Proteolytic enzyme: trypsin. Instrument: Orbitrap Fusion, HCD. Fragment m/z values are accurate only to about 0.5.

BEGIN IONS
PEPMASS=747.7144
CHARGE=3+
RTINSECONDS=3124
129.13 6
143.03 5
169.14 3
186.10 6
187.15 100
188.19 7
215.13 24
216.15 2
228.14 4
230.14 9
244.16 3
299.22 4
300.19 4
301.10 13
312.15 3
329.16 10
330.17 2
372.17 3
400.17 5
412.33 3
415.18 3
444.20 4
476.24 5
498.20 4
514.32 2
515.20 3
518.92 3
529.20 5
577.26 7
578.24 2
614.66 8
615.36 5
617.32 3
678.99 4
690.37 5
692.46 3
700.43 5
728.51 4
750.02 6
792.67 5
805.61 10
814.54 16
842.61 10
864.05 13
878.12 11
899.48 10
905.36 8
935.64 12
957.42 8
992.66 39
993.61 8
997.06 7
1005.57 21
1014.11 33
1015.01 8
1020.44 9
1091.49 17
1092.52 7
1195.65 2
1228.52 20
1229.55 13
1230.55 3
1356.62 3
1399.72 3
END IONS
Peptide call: TLNDAVEVK(+43.01)HADNTLTFGPR
Posterior probability: 0.90
Mods: carbamylation on K9
Elemental formula: C96H153N29O33
Share of listed intensity explained: 60%
Backbone bonds with an ion: 13 of 19
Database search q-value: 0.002
Neutral mass: 2240.121 Da
Order not shown by the fragments: T1-L2, N3-D4, N13-T14, F17-R20
Peak annotations: 187.15 a2 | 215.13 b2 | 301.10 a3 | 329.16 y3 or b3 | 444.20 b4 | 476.24 y4 | 498.20 b5-NH3 | 515.20 b5 | 577.26 y5 | 578.24 y5 isotope | 614.66 y11 2+ | 690.37 y6 | 700.43 y12 2+ | 750.02 y13 2+ | 805.61 y14-H2O 2+ | 814.54 y14 2+ | 864.05 y15 2+ | 899.48 y16 2+ | 905.36 y8 | 1014.11 y18 2+ | 1020.44 y9 | 1091.49 y10 | 1092.52 y10 isotope | 1228.52 y11 | 1229.55 y11 isotope | 1399.72 y12